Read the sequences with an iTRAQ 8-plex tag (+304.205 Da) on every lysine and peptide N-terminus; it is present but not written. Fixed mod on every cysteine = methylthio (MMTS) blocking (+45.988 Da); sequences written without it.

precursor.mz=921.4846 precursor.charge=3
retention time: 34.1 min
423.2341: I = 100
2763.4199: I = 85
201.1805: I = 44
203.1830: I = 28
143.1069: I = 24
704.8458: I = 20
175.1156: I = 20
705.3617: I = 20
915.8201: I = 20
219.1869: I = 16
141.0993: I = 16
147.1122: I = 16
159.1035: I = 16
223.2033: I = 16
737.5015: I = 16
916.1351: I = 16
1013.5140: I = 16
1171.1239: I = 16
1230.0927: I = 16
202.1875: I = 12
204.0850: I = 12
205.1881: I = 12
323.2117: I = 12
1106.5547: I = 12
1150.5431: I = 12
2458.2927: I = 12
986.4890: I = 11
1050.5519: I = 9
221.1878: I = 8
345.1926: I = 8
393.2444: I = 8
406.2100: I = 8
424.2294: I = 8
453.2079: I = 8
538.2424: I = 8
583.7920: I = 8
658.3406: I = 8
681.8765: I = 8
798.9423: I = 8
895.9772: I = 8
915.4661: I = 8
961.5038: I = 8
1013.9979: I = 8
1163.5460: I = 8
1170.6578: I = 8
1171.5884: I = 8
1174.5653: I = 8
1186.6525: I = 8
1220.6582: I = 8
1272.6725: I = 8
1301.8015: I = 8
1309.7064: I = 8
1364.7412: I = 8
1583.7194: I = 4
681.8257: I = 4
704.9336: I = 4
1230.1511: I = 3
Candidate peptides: {"KGESQTDIEITREEDFTR": "90%"}
Formula: C103[13C]14H192N32[15N]2O42
Calculated monoisotopic mass: 2761.4344 Da
Precursor error: -0.9 ppm
Explained intensity: 25%
From protein: T-complex protein 1 subunit gamma (CCT3, P49368)
Residues: 249-266
Taxon: Homo sapiens
Annotation:
| m/z | ion |
|---|---|
| 175.1156 | y1+ |
| 406.2100 | y3-NH3+ |
| 423.2341 | y3+ |
| 583.7920 | y9++ |
| 704.8458 | y11++ |
| 737.5015 | b1+ |
| 798.9423 | b9++ |
| 915.4661 | precursor-H2O+++ |
| 915.8201 | precursor-NH3+++ |

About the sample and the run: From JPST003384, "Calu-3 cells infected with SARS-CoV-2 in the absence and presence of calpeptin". The sample originates from Homo sapiens. Sample conditions: strain: Calu-3; material: cells. Protease for the digest: trypsin. MS instrument: TripleTOF 5600.